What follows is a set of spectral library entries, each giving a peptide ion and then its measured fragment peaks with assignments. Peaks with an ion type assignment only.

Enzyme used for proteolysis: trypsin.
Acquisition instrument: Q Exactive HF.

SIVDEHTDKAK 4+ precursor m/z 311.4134
<peaks>
peak 129.1022 / 876 (y1-H2O)
peak 130.0861 / 289 (y1-NH3)
peak 147.1125 / 275 (y1)
peak 173.1282 / 999 (a2)
peak 183.1123 / 46 (b2-H2O)
peak 200.1387 / 57 (y2-H2O)
peak 201.1228 / 69 (b2)
peak 218.1501 / 148 (y2)
peak 341.1869 / 57 (y6-H2O++)
peak 346.2443 / 113 (y3)
peak 350.1911 / 57 (y6++)
peak 354.1395 / 60 (HTD internal)
peak 364.1249 / 94 (DEH-H2O internal)
peak 382.1330 / 124 (DEH internal)
peak 416.2133 / 90 (TDKA internal)
peak 461.2682 / 49 (y4)
peak 562.3169 / 183 (y5)
peak 699.3770 / 53 (y6)
</peaks>
Estimated confidence: firm